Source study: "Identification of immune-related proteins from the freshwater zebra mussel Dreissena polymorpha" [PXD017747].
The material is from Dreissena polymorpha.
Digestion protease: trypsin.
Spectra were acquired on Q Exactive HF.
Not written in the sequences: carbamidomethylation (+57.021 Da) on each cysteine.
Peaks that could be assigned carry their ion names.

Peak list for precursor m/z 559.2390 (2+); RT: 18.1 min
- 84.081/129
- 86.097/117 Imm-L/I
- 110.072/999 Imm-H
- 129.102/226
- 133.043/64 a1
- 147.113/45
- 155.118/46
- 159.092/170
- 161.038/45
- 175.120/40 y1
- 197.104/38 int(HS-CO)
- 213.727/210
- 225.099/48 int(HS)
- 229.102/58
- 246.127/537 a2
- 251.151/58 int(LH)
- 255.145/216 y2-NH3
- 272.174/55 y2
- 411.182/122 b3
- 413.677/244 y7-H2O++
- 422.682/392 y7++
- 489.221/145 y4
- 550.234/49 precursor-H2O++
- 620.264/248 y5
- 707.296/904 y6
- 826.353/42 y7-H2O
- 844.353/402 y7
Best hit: CLHSMGCPR (confident, 99%)
Formula: C43H72N16O13S3
Calculated mass: 1116.4627 Da
Matched intensity: 84%
Species: Dreissena polymorpha
Neutral mass: 1116.463 Da